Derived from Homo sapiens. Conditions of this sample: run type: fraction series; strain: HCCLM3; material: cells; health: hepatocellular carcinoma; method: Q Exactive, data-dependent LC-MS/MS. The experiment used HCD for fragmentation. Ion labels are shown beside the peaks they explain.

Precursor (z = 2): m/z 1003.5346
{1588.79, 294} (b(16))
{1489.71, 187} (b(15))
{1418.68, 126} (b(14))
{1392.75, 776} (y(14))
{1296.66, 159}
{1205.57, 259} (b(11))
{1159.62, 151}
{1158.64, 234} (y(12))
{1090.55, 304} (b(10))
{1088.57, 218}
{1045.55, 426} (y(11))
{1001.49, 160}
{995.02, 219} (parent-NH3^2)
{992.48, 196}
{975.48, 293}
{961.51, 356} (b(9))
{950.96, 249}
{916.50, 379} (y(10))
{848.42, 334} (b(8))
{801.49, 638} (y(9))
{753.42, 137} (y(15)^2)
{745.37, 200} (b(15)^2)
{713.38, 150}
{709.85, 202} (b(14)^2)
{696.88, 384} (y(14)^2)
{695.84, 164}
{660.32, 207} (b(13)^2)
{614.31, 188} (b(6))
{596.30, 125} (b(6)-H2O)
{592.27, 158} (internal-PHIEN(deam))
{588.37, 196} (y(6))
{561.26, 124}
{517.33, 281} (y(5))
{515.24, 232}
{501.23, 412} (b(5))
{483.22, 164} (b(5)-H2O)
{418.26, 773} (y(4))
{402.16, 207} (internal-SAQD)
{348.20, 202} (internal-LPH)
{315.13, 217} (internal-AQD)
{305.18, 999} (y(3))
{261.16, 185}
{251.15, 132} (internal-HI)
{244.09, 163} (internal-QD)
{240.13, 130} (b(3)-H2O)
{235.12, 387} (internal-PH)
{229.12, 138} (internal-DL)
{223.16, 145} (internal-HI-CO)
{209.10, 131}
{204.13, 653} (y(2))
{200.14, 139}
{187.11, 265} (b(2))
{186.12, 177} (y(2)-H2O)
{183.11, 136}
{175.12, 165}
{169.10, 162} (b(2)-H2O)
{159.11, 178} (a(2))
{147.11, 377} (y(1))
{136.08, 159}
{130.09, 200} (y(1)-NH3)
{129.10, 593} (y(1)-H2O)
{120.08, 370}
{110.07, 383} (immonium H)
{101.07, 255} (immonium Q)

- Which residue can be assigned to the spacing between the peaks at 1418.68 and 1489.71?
  Here the gap is 71.03, a match for alanine (A) with its residue mass of 71.04.

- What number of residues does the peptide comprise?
  20 residues in total.

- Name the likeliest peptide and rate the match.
  VSAQDLPHIEN(deam)GGVAVLTGK (0.99)

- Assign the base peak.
  The ion y(3) accounts for m/z 305.18: the last 3 residues (TGK), charge 1+.